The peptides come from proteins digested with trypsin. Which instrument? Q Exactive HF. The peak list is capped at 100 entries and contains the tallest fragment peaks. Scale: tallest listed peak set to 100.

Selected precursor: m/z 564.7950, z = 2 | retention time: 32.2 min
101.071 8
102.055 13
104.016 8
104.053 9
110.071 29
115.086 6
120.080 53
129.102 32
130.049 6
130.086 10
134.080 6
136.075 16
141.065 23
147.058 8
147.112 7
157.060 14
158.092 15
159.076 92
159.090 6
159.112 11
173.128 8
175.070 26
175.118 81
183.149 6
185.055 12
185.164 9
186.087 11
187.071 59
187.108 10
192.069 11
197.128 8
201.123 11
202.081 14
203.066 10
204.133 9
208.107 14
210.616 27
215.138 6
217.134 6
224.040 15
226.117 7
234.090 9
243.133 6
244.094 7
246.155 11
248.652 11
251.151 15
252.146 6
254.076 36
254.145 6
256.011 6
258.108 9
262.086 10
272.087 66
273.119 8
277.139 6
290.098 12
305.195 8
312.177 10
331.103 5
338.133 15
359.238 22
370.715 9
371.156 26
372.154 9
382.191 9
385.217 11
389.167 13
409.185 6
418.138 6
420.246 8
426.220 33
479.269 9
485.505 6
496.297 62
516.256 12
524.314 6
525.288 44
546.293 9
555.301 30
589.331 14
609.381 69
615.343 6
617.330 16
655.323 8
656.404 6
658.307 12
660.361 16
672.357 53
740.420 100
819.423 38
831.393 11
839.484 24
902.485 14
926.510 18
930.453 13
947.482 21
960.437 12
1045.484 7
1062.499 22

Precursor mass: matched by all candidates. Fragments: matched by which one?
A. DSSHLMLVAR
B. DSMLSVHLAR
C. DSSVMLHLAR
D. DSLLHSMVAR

DSSVMLHLAR, choice C. Matched b and y ions: 7 for A, 6 for B, 14 for C and 4 for D.

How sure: confident
Identified fragments:
740.420	y6
175.118	y1
609.381	y5
272.087	b3-H2O
496.297	y4
110.071	Imm-H
175.070	a2
371.156	b4-H2O
839.484	y7
359.238	y3
926.510	y8
158.092	y1-NH3
389.167	b4
290.098	b3
185.055	b2-H2O
246.155	y2
203.066	b2
382.191	internal MLH
104.053	Imm-M
479.269	y4-NH3
370.715	y6++
305.195	y5++
420.246	y7++